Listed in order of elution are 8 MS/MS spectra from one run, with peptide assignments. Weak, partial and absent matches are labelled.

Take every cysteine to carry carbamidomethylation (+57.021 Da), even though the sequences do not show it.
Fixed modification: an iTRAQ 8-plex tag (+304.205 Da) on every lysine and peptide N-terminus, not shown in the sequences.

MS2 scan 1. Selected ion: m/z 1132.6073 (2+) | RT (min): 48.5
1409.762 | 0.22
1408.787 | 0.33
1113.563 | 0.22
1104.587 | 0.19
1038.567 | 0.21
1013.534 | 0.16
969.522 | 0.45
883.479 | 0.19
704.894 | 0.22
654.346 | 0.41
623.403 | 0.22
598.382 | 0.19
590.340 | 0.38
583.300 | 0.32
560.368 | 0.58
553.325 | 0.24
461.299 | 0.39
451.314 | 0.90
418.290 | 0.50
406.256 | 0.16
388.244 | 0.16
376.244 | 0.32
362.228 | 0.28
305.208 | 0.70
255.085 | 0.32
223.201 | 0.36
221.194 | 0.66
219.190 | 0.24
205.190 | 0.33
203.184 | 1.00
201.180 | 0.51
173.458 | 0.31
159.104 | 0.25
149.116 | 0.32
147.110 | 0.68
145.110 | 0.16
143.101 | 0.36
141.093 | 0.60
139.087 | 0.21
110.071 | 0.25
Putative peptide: TFTTQETITNAETAK
Certainty: 90%
Precursor mass error: -6.9 ppm; Cleavages seen: 7 of 14; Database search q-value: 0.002
Fragment matches:
451.314 → y1
623.403 → y3
1038.567 → y7
406.256 → b1
553.325 → b2
883.479 → b5
1113.563 → b7
305.208 → whole tag

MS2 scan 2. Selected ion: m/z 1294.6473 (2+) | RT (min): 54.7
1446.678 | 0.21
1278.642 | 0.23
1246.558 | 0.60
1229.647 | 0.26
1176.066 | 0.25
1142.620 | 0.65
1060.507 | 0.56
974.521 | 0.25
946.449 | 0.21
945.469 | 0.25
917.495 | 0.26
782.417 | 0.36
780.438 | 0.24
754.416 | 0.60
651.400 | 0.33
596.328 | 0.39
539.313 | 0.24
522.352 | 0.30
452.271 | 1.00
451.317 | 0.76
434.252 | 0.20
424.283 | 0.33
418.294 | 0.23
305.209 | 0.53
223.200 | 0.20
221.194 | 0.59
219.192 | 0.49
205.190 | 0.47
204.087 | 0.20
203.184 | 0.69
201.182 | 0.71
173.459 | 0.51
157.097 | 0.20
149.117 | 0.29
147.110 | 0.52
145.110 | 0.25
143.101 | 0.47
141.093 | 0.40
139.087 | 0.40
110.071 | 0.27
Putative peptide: FSGWYDADLSPAGHEEAK
Certainty: 99%
Precursor mass error: -0.2 ppm; Cleavages seen: 14 of 17; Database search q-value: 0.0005
Fragment matches:
451.317 → y1
522.352 → y2
651.400 → y3
780.438 → y4
917.495 → y5
974.521 → y6
1142.620 → y8
1229.647 → y9
539.313 → b2
596.328 → b3
782.417 → b4
945.469 → b5
1060.507 → b6
1246.558 → b8
1446.678 → b10
424.283 → a1
754.416 → a4
110.071 → imm H

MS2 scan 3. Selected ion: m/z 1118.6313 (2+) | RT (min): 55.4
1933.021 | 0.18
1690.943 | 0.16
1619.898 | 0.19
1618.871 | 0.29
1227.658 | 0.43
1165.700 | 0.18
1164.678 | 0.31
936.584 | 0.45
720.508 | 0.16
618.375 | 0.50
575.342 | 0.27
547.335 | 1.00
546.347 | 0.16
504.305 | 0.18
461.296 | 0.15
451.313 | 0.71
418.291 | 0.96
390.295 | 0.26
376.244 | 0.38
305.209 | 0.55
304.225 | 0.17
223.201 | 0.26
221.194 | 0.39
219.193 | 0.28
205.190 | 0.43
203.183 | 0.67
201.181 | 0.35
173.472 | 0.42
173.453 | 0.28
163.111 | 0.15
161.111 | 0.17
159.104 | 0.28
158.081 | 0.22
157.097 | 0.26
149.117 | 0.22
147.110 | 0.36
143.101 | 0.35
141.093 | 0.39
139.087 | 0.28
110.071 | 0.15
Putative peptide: LEAPELDLDSELRK
Certainty: 99%
Precursor mass error: -4.1 ppm; Cleavages seen: 7 of 13; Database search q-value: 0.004
Fragment matches:
451.313 → y1
720.508 → y3
936.584 → y5
1164.678 → y7
1618.871 → y11
418.291 → b1
547.335 → b2
618.375 → b3
390.295 → a1
305.209 → whole tag

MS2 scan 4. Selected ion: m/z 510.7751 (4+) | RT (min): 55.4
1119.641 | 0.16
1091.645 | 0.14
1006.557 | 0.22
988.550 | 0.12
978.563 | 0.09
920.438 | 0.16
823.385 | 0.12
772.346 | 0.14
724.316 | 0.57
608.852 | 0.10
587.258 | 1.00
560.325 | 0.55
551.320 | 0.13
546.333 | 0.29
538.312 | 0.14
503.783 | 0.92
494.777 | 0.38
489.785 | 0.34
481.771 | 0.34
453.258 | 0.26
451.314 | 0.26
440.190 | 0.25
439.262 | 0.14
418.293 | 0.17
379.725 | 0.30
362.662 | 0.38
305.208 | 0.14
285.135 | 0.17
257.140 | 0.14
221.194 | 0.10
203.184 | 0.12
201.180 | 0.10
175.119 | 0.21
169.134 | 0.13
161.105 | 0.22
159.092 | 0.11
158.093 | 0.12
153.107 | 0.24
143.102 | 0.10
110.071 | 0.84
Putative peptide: ARPEFM[+15.9949]LPVHFYGR
Certainty: 90%
Precursor mass error: -0.2 ppm; Cleavages seen: 4 of 13; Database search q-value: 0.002
Fragment matches:
175.119 → y1
988.550 → y8
494.777 → y8^2
379.725 → b4^2
453.258 → b5^2
158.093 → y1-NH3
110.071 → imm H

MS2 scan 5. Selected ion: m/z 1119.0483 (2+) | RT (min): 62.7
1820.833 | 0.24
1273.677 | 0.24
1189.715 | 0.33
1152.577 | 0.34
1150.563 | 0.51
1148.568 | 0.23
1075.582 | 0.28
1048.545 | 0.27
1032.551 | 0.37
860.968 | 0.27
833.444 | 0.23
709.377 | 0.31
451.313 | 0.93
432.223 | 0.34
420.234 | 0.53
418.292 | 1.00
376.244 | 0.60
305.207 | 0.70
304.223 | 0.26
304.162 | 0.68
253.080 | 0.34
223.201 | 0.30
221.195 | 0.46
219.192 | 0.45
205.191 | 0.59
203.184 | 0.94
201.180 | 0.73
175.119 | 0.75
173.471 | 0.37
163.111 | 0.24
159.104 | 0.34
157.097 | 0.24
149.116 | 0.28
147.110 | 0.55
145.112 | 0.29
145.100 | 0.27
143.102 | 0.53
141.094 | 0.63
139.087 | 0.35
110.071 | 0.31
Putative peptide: ICYQEVSQCFGVLSSR
Certainty: 60%
Fragment matches:
175.119 → y1
418.292 → b1

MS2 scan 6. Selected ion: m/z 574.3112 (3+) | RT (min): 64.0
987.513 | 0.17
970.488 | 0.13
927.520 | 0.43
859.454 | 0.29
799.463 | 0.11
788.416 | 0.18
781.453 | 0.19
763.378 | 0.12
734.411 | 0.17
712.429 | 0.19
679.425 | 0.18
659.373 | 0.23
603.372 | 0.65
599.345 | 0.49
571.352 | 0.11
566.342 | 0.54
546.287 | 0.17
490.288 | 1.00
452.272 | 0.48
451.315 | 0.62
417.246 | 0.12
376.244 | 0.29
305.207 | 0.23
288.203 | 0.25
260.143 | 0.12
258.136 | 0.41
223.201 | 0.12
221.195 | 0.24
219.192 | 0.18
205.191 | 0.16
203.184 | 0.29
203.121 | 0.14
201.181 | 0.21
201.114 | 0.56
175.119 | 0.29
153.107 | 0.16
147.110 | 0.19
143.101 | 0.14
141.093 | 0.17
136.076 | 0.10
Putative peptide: ANLMQAEIEELR
Certainty: 99%
Precursor mass error: -0.8 ppm; Cleavages seen: 9 of 11; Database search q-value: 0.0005
Fragment matches:
175.119 → y1
288.203 → y2
417.246 → y3
546.287 → y4
659.373 → y5
788.416 → y6
859.454 → y7
987.513 → y8
603.372 → b3
734.411 → b4
970.488 → y8-NH3

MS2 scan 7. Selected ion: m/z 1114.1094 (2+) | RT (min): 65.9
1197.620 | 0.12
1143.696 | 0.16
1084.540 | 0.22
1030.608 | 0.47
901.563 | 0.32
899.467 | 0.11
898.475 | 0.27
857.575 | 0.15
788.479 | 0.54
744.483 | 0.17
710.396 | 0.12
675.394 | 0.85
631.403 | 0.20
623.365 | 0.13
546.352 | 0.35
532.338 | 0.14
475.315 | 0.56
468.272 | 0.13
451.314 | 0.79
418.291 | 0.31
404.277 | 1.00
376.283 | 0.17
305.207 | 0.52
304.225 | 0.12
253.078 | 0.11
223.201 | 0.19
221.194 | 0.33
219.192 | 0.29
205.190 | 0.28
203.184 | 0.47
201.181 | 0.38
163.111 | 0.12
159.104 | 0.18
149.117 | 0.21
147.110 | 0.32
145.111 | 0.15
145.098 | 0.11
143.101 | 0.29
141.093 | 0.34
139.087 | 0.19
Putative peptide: VAAEILEIADTSSGDK
Certainty: 99%
Precursor mass error: -7.3 ppm; Cleavages seen: 12 of 15; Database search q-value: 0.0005
Fragment matches:
451.314 → y1
623.365 → y3
710.396 → y4
898.475 → y6
1084.540 → y8
1197.620 → y9
404.277 → b1
475.315 → b2
546.352 → b3
675.394 → b4
788.479 → b5
901.563 → b6
1030.608 → b7
1143.696 → b8
376.283 → a1

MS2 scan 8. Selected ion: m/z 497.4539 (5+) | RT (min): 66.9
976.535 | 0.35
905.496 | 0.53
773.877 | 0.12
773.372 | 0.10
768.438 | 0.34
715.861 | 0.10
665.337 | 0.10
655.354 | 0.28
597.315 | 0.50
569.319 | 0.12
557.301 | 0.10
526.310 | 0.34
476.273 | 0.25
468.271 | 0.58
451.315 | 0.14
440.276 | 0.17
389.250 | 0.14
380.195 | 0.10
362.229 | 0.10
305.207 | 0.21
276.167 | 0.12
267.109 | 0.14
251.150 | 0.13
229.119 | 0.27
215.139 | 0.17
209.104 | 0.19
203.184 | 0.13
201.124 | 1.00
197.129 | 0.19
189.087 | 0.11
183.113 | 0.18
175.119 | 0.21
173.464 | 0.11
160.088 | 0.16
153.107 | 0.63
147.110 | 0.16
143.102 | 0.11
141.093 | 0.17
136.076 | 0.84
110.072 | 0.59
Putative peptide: YEIDLDTSEHAHLEHITR
Certainty: 99%
Precursor mass error: -2.6 ppm; Cleavages seen: 14 of 17; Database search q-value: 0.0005
Fragment matches:
175.119 → y1
276.167 → y2
389.250 → y3
526.310 → y4
655.354 → y5
768.438 → y6
905.496 → y7
976.535 → y8
557.301 → y9^2
665.337 → y11^2
715.861 → y12^2
773.372 → y13^2
468.271 → b1
597.315 → b2
569.319 → a2
189.087 → int TS
197.129 → int IT-H2O
201.124 → int ID-CO
209.104 → int HA
215.139 → int IT
229.119 → int ID
251.150 → int HL
267.109 → int EH
380.195 → int HLE
110.072 → imm H
136.076 → imm Y
773.877 → y13^2 isotope

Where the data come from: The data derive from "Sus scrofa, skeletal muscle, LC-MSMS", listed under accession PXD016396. Organism(s): Sus scrofa domesticus. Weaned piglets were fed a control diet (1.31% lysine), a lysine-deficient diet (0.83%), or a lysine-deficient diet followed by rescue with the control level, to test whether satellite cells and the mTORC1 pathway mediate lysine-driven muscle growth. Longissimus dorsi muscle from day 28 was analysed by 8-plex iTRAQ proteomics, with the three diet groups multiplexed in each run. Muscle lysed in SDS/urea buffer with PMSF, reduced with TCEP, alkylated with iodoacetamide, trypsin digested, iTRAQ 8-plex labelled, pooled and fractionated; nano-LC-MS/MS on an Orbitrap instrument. Conditions of this sample: run type: fraction series; strain: Duroc x Landrace x Large White crossbred; material: longissimus dorsi skeletal muscle; multiplexed diets: control (1.31% lysine), lysine deficiency (0.83% lysine), lysine rescue, pooled reference; fraction: 10. Enzyme: trypsin. Spectra from Orbitrap Fusion, fragmentation method HCD.